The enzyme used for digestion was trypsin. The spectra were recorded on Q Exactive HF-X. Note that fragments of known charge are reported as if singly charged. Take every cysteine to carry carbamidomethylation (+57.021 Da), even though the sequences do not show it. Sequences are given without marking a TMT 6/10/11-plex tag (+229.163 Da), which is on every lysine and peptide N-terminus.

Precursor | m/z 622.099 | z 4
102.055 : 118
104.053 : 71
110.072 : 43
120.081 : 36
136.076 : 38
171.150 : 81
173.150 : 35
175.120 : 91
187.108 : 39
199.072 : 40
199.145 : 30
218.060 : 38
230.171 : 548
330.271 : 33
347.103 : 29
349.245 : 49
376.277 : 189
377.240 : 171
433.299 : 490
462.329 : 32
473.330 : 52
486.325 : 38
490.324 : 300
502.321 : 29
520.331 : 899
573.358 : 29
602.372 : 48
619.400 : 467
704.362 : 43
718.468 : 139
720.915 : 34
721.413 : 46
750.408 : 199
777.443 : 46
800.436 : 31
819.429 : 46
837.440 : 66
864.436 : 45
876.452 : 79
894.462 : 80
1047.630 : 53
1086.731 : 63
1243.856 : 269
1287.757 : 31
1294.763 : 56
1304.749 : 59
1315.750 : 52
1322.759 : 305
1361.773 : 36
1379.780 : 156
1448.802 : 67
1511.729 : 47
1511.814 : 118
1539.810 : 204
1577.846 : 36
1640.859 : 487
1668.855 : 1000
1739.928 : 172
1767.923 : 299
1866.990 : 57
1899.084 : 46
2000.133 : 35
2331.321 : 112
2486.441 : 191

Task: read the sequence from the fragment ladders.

Precursor: m/z 622.099; charge: 4+; neutral mass: 2484.367 Da.

The y-ion series, read from the C-terminus, with a start of 19.018 (water plus a proton):
y1 376.277: +357.259 = K(+229.16)
y2 433.299: +57.022 = G
y3 520.331: +87.032 = S
y4 619.400: +99.069 = V
y5 718.468: +99.068 = V
What is left from the last y ion to MH+: 1766.91 = a stretch of undetermined residues

Starting from a proton (1.007), the b series reads from the N-terminus:
b1 377.240: +376.233 = F with the terminal +229.16
b2 490.324: +113.084 = L/I
b4 750.408: +260.084 = tentatively E + M, order unknown
b5 837.440: +87.032 = S
b6 894.462: +57.022 = G
b8 1322.759: +428.297 = tentatively A + K(+229.16), order unknown
b9 1379.780: +57.021 = G
b10 1539.810: +160.030 = C(+57.02)
b11 1668.855: +129.045 = E
b12 1767.923: +99.068 = V
b13 1866.990: +99.067 = V

From these steps alone: FL[260.084 Da]SG[428.297 Da]GCEVVVSGK. Leu and Ile weigh the same, so both are written L.

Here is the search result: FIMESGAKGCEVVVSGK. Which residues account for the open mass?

ME weighs 260.083, for the gap of 260.084.
AK(+229.16) weighs 428.295, for the gap of 428.297.
Peptide mass: 2484.369 Da (calculated).

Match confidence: 99%
Ions assigned: Imm-E = 102.055 | Imm-M = 104.053 | Imm-F = 120.081 | int(VV-28) = 171.150 | int(VS) = 187.108 | int(VV) = 199.145 | int(GC) = 218.060 | tag ion = 230.171 | int(GCE) = 347.103 | a1 = 349.245 | y1 = 376.277 | b1 = 377.240 | y2 = 433.299 | a2 = 462.329 | int(GAK) = 486.325 | b2 = 490.324 | y3-18 = 502.321 | y3 = 520.331 | int(SGAK) = 573.358 | y4-17 = 602.372 | y4 = 619.400 | int(KGCE) = 704.362 | y5 = 718.468 | b4 = 750.408 | b5-18 = 819.429 | b5 = 837.440 | b6-18 = 876.452 | b6 = 894.462 | a8 = 1294.763 | b8-18 = 1304.749 | b8 = 1322.759 | b9-18 = 1361.773 | b9 = 1379.780 | a10 = 1511.814 | b10 = 1539.810 | a11 = 1640.859 | b11 = 1668.855 | a12 = 1739.928 | b12 = 1767.923 | b13 = 1866.990